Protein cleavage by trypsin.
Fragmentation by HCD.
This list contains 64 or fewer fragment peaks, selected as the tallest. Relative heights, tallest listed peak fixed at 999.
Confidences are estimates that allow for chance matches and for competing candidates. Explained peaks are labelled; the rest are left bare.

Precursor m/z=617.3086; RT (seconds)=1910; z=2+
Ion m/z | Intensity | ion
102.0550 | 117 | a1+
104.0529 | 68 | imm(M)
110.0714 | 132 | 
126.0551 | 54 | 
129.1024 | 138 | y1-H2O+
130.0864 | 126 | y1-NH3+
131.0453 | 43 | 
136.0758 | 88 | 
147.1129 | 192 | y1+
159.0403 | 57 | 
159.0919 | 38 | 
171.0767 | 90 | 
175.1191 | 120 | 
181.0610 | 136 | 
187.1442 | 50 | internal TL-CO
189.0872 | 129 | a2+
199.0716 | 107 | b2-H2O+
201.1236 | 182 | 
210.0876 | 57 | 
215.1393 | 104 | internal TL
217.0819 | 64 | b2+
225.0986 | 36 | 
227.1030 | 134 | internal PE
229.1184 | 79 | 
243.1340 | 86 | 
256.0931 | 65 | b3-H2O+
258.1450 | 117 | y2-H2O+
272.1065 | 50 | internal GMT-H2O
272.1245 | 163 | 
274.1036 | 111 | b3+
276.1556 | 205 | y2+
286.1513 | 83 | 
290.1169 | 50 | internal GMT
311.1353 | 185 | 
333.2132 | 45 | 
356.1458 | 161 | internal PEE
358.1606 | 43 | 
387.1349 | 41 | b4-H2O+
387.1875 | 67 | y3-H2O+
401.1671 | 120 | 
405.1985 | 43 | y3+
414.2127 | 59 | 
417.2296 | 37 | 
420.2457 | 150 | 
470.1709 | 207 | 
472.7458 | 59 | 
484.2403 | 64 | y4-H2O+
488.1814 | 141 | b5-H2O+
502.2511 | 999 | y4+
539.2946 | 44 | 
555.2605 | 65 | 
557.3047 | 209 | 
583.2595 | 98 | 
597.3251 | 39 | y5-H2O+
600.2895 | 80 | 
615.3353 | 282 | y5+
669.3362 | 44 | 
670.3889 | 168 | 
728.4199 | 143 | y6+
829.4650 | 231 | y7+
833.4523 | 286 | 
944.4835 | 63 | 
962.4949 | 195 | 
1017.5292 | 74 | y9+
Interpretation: ESGMTLLPEEK
Match probability: 99%
Lower-ranked matches: none found
PTMs: none; Error: +5.5 ppm; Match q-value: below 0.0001; Neutral mass: 1232.603 Da